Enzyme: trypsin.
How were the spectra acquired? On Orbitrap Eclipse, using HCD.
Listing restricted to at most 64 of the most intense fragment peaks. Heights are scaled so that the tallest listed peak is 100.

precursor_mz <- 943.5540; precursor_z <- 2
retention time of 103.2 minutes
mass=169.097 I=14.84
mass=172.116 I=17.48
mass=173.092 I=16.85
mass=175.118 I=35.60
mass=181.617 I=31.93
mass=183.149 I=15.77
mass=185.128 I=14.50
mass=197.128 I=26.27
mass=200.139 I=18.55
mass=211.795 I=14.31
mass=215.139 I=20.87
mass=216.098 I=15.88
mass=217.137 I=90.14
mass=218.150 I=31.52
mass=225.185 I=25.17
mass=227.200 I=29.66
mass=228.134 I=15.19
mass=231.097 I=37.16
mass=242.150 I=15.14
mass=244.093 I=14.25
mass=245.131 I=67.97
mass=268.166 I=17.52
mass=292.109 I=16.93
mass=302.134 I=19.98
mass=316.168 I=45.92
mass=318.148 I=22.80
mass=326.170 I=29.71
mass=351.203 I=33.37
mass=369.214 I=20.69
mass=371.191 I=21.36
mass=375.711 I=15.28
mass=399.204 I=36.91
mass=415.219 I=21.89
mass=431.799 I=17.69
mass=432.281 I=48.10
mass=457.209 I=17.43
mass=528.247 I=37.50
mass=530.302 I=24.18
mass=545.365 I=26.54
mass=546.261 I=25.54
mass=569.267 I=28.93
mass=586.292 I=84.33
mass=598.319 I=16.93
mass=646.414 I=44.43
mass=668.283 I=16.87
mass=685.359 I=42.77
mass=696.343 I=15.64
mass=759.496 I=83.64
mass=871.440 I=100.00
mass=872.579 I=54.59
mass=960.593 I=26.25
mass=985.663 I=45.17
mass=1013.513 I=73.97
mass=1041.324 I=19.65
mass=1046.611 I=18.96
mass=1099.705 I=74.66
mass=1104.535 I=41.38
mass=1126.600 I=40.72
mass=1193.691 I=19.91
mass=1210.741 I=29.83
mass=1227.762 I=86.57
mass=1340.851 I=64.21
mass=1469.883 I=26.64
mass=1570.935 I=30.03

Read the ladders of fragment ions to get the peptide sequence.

Precursor m/z 943.5540, charge 2+, neutral mass 1885.093 Da.

y ladder from the C-terminus, baseline water + proton = 19.018:
y2 218.150: +199.132 = a gap consistent with A + K
y4 432.281: +214.131 = a gap consistent with L/I + T
y5 545.365: +113.084 = L/I
y6 646.414: +101.049 = T
y7 759.496: +113.082 = L/I
y8 872.579: +113.083 = L/I
y9 985.663: +113.084 = L/I
y10 1099.705: +114.042 = N
y11 1227.762: +128.057 = Q
y12 1340.851: +113.089 = L/I
y13 1469.883: +129.032 = E
y14 1570.935: +101.052 = T
Gap between the last y ion and the whole peptide (MH+): 315.17 = an unassigned stretch

b ladder from the N-terminus, baseline proton = 1.007:
b2 245.131: +244.124 = a gap consistent with F + P, or L/I + M
b3 316.168: +71.037 = A
b5 546.261: +230.093 = a gap consistent with E + T, or M + V

Together the steps give [244.124]ATELQNLLLTL[214.131][199.132], with each open stretch written as its mass. L stands for leucine or isoleucine, which have the same mass.

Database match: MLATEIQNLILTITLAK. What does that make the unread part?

Gap 244.124 -> ML (244.125)
Gap 214.131 -> TL (214.132)
Gap 199.132 -> AK (199.132)
Peptide mass: 1885.096 Da (calculated).

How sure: almost certain, 99%
Peaks accounted for:
- int(AT), 173.092
- int(LA), 185.128
- int(LT-H2O), 197.128
- y2-H2O, 200.139
- int(LT), 215.139
- a2, 217.137
- y2, 218.150
- int(NL), 228.134
- int(TE), 231.097
- int(IQ), 242.150
- b2, 245.131
- int(ATE), 302.134
- b3, 316.168
- int(EIQ), 371.191
- b4-H2O, 399.204
- int(LATE), 415.219
- y4, 432.281
- b5-H2O, 528.247
- y5, 545.365
- b5, 546.261
- y6, 646.414
- y7, 759.496
- y8, 872.579
- y9, 985.663
- y10, 1099.705
- y11-NH3, 1210.741
- y11, 1227.762
- y12, 1340.851
- y13, 1469.883
- y14, 1570.935